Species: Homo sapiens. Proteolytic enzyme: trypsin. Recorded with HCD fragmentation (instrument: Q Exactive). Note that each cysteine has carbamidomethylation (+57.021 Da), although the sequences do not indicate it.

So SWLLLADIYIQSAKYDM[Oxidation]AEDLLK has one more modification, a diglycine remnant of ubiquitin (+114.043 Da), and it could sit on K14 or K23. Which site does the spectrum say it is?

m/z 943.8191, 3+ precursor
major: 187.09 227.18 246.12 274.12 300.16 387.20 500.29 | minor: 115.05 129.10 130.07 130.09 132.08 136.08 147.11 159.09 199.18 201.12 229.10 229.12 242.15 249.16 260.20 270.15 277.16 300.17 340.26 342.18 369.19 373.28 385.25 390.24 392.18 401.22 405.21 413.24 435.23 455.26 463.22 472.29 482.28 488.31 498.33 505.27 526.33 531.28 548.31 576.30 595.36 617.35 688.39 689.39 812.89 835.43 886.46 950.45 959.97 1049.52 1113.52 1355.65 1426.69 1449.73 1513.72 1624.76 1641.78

The modification is on K14: SWLLLADIYIQSAK[GG]YDM[Oxidation]AEDLLK. Putting the modification on K14 matches y1 at 147.11, y2 at 260.20 and y9 at 1113.52; putting it on K23 does not.

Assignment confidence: very high, 99%
Matched peaks: b2 = 274.12; b3 = 387.20; a2 = 246.12; internal LAD = 300.16; internal LL = 227.18; b4 = 500.29; internal ADIY = 463.22; internal LL-CO = 199.18; internal DIY = 392.18; Imm-Y = 136.08; internal LLAD = 413.24; internal IY = 277.16; b3-H2O = 369.19; b4-H2O = 482.28; y9 = 1113.52; internal IY-CO = 249.16; Imm-W = 159.09; y8 = 950.45; y12 = 1513.72; y2 = 260.20; y1 = 147.11; internal DI-CO = 201.12; y3 = 373.28; internal DI = 229.12; y4 = 488.31; y9-CH4SO = 1049.52; internal DIYI = 505.27; y12-CH4SO = 1449.73; y10 = 1355.65; a4 = 472.29; internal YIQ = 405.21; y6 = 688.39; internal IYI = 390.24; internal LLL = 340.26; y7 = 835.43; y8-CH4SO = 886.46; y1-H2O = 129.10; b5-H2O = 595.36; y13-NH3++ = 812.89; internal IQ = 242.15; y11 = 1426.69; y1-NH3 = 130.09; y5-H2O++ = 300.17; internal SAK[GG] = 401.22; y13-NH3 = 1624.76; y13 = 1641.78; y5 = 617.35